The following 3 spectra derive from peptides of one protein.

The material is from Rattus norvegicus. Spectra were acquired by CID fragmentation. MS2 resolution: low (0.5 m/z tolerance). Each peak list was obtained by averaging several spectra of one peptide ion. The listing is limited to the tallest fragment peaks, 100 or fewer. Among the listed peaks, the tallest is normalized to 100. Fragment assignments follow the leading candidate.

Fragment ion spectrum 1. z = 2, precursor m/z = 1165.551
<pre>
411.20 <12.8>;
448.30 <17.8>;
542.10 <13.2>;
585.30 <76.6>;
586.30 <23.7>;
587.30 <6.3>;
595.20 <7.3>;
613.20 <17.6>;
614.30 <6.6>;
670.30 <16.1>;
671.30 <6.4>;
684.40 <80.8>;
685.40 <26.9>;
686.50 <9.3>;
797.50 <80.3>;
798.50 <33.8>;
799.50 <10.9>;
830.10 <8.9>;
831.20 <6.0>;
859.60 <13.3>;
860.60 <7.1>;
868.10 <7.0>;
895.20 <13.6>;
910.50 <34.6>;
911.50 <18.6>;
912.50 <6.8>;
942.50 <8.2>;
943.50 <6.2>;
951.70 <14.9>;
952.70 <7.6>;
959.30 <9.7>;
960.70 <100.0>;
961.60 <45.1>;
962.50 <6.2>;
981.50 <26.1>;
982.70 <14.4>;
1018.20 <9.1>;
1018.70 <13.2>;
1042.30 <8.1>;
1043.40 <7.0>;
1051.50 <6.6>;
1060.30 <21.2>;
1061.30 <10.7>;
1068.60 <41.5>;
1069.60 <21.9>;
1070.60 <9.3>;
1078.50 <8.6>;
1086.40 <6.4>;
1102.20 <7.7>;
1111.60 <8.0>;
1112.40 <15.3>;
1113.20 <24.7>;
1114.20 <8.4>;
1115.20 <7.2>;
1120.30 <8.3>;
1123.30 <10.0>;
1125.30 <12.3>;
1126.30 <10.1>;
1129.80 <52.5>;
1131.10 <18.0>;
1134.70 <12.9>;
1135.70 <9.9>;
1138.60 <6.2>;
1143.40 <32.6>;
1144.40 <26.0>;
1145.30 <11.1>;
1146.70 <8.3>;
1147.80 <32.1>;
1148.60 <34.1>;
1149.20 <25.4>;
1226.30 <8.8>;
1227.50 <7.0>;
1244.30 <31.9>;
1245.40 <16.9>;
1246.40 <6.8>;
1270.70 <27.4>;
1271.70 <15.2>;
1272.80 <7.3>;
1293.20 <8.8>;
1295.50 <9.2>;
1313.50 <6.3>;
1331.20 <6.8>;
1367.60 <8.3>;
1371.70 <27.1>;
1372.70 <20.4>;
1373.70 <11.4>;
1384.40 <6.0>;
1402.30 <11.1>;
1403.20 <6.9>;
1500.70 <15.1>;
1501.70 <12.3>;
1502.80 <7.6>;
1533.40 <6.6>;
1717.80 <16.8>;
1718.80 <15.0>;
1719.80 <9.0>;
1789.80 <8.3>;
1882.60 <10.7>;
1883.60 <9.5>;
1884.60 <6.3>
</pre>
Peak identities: {"b4": 411.20, "y3": 448.30, "b5": 542.10, "y4": 585.30, "y4 13C": 586.30, "b6-H2O": 595.20, "b6": 613.20, "b6 13C": 614.30, "b7": 670.30, "b7 13C": 671.30, "y5": 684.40, "y5 13C": 685.40, "y6": 797.50, "y6 13C": 798.50, "y15++": 859.60, "y16++": 895.20, "y7": 910.50, "y7 13C": 911.50, "b9": 959.30, "y17++": 960.70, "y8": 981.50, "y18++": 1018.20, "b10-H2O": 1042.30, "y9-NH3": 1051.50, "b10": 1060.30, "b10 13C": 1061.30, "y9": 1068.60, "y9 13C": 1069.60, "b20++": 1078.50, "b11-H2O": 1143.40, "y11": 1270.70, "y11 13C": 1271.70, "y12": 1371.70, "y12 13C": 1372.70, "y13": 1500.70, "y13 13C": 1501.70, "y15": 1717.80, "y15 13C": 1718.80}
Proposed sequence: Q(pyro)IADMAGC(cam)ETTTSAIIVHC(cam)LR (confidence 0.99)

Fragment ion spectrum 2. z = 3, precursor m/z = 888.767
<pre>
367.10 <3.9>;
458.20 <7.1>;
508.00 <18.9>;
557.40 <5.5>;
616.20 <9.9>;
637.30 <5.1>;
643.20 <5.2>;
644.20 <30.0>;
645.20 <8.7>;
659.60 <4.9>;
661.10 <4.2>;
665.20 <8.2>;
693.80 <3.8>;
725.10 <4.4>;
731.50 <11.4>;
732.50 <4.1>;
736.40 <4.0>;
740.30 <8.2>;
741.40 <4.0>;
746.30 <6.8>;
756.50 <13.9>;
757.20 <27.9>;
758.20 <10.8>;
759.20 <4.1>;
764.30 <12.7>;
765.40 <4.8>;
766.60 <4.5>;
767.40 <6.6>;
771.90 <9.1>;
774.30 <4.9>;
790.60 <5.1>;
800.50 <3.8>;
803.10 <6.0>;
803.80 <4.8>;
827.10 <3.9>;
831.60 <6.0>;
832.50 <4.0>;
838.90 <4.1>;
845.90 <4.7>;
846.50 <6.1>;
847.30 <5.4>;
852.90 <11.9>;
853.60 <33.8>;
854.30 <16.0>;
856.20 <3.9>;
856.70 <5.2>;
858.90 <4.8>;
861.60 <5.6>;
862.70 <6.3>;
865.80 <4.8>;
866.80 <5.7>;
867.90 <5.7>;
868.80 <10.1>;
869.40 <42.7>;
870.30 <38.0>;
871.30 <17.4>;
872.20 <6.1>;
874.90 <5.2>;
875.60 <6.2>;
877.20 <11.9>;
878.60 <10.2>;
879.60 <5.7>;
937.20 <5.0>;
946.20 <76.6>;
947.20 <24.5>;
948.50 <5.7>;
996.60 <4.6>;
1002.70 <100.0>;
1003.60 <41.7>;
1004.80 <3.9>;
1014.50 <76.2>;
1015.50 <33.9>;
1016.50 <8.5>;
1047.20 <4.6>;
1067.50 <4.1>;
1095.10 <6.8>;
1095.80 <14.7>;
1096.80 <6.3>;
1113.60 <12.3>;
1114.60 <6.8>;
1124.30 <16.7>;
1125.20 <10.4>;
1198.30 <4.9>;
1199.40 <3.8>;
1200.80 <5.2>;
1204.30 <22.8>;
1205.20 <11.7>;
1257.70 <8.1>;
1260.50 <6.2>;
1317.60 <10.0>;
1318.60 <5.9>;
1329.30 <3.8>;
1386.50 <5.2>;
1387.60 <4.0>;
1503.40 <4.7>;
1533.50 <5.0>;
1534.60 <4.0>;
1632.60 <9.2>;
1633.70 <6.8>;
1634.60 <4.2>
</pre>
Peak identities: {"b4-NH3": 458.20, "y9++": 508.00, "b5-H2O": 643.20, "b5-NH3": 644.20, "b5-NH3 13C": 645.20, "b5": 661.10, "b11-H2O++": 665.20, "y6": 731.50, "y6 13C": 732.50, "b6-NH3": 757.20, "b6-NH3 13C": 758.20, "b6": 774.30, "y14++": 790.60, "y7": 846.50, "b7-H2O": 869.40, "y17++": 946.20, "y9-H2O": 996.60, "y18++": 1002.70, "y9": 1014.50, "y9 13C": 1015.50, "b9-H2O": 1067.50, "y19++": 1095.80, "y10": 1113.60, "y10 13C": 1114.60, "y20++": 1124.30, "y21++": 1204.30, "y12": 1317.60, "y12 13C": 1318.60}
Proposed sequence: QEC(cam)GWLLPTMMGFVPADVELDKK (confidence 0.99)

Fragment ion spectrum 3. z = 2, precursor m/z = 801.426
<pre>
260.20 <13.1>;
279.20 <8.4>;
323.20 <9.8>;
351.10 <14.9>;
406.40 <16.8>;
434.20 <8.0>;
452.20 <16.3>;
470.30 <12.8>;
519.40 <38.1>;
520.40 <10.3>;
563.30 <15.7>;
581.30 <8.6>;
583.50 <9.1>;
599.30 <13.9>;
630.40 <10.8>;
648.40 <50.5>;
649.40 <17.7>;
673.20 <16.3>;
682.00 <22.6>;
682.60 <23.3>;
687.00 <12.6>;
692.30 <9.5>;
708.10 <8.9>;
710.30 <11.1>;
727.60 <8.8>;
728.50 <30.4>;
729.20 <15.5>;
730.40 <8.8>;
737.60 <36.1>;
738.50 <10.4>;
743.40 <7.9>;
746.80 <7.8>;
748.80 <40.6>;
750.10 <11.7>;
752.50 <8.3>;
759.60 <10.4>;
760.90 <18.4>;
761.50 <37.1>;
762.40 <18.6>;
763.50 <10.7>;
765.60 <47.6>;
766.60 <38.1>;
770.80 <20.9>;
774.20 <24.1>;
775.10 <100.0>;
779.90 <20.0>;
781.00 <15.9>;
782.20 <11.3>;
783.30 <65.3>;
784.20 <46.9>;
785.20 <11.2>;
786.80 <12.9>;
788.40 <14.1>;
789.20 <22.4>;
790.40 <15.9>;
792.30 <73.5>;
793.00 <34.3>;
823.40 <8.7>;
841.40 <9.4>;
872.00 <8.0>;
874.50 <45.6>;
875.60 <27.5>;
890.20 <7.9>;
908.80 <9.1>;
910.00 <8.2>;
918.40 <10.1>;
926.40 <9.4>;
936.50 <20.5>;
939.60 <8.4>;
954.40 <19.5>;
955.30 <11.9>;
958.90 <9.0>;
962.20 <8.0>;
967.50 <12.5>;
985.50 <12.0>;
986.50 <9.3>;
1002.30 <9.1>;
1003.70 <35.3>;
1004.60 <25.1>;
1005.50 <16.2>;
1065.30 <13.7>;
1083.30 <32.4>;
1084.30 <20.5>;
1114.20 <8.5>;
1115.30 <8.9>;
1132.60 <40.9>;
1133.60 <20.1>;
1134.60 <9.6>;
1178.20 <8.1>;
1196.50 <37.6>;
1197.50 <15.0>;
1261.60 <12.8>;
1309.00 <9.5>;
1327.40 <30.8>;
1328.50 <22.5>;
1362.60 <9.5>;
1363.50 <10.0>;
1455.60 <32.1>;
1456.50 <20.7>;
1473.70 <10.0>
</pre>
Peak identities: {"b3-H2O": 323.20, "y3": 406.40, "b4-H2O": 452.20, "b4": 470.30, "y4": 519.40, "y4 13C": 520.40, "b5-H2O": 581.30, "b5": 599.30, "y5": 648.40, "y5 13C": 649.40, "y11++": 682.00, "b6-H2O": 710.30, "b12++ or b6": 728.50, "y6-H2O": 743.40, "y6": 761.50, "y6 13C": 762.40, "precursor-H2O++": 792.30, "b7-H2O": 823.40, "b7": 841.40, "y7": 874.50, "y7 13C": 875.60, "b8-H2O": 936.50, "b8": 954.40, "b8 13C": 955.30, "y8-H2O": 985.50, "y8-H2O 13C": 986.50, "y8": 1003.70, "y8 13C": 1004.60, "b9": 1083.30, "b9 13C": 1084.30, "y9": 1132.60, "y9 13C": 1133.60, "b10": 1196.50, "b10 13C": 1197.50, "y10": 1261.60, "b11": 1327.40, "b11 13C": 1328.50, "y11": 1362.60, "y11 13C": 1363.50, "b12": 1455.60, "b12 13C": 1456.50}
Proposed sequence: Q(pyro)KTEEELLEIMKK (confidence 0.99)

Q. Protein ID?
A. Liver carboxylesterase 1F (Ces1f, Q64573).

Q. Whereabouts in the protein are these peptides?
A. QIADMAGCETTTSAIIVHCLR (266-286), QKTEEELLEIMKK (287-299), QECGWLLPTMMGFVPADVELDKK (352-374).

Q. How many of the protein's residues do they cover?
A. 10% coverage, from 57 of 561 residues.